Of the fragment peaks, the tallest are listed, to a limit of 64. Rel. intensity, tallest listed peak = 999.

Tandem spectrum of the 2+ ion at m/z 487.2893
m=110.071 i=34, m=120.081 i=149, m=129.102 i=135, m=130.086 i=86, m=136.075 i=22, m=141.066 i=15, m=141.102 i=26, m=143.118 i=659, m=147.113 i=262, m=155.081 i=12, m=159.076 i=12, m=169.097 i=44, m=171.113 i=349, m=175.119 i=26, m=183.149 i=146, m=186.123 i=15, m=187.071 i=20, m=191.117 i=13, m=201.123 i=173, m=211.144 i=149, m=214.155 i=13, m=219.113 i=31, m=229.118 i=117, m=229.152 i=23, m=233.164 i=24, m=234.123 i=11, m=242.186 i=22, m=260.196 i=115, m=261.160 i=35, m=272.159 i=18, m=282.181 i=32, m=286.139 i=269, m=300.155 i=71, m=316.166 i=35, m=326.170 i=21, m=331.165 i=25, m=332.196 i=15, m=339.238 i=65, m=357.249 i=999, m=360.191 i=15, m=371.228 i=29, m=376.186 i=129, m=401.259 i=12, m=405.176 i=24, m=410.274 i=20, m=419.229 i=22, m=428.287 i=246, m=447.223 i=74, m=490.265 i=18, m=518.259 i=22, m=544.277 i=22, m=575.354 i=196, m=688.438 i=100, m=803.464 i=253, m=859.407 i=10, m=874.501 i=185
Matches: {"VADIFAPLK": 0.99}
Modified residues: none
Elemental formula: C47H76N10O12
Calculated monoisotopic mass: 972.5644 Da
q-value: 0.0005
Observed mass: 972.564 Da
Peaks accounted for: 147.113 is y1, 260.196 is y2, 357.249 is y3, 428.287 is y4, 575.354 is y5, 688.438 is y6, 803.464 is y7, 874.501 is y8, 171.113 is b2, 286.139 is b3, 129.102 is y1-H2O, 130.086 is y1-NH3, 242.186 is y2-H2O, 339.238 is y3-H2O, 410.274 is y4-H2O, 143.118 is a2, 141.102 is int. AP-CO, 159.076 is int. AD-CO, 169.097 is int. AP, 183.149 is int. PL-CO, 187.071 is int. AD, 191.117 is int. FA-CO, 201.123 is int. DI-CO, 211.144 is int. PL, 219.113 is int. FA, 229.118 is int. DI, 233.164 is int. IF-CO, 261.160 is int. IF, 282.181 is int. APL, 300.155 is int. ADI, 316.166 is int. FAP, 332.196 is int. IFA, 376.186 is int. DIF, 447.223 is int. ADIF, 120.081 is imm(F)

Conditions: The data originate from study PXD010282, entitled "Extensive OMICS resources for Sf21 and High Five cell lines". Organisms in this study: Spodoptera frugiperda and Trichoplusia ni. Sample conditions: strain: Sf21; material: cells; extract: tryptic peptides, high pH reversed-phase prefractionated; method: MaxQuant Andromeda peak list, HCD FTMS. Proteins were digested with trypsin. Fragment m/z values are singly charged equivalents where a charge could be assigned, and as recorded otherwise.